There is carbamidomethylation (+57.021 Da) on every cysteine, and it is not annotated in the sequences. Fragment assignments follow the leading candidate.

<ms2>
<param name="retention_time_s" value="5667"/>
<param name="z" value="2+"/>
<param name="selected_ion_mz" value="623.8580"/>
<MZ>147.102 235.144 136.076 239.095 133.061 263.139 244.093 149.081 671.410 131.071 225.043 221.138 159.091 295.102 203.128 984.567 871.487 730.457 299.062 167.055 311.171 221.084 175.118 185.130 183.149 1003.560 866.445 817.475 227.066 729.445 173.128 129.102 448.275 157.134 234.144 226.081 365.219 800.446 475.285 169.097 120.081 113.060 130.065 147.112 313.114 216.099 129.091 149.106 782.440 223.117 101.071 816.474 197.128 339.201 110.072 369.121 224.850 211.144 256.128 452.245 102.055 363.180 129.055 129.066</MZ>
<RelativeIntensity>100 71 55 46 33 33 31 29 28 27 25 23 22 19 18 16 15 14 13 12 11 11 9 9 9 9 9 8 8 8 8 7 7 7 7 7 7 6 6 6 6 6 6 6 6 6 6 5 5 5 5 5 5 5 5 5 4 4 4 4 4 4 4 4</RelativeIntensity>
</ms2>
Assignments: 147.11 y1 | 475.29 y4 | 671.41 y6 | 800.45 y7 | 871.49 y8 | 984.57 y9 | 263.14 b2 | 129.10 y1-H2O | 782.44 y7-H2O | 235.14 a2 | 311.17 int PVN | 102.06 immonium E | 136.08 immonium Y
Putative IDs:
1. YVLAEPVNLTK [near certain]
Modifications: none
Formula: C58H95N13O17
Monoisotopic mass: 1245.6969 Da
Species: Chlamydomonas reinhardtii
Residues whose order the peaks leave open: Y1-V2, P6-V7, N8-T10

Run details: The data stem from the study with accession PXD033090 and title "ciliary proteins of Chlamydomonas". Derived from Chlamydomonas reinhardtii. Recorded for this sample: strain: 21gr (CC-1690, mt+); genotype: wild type; material: cilia. The sample was digested using trypsin. Which instrument and fragmentation? Q Exactive HF and HCD.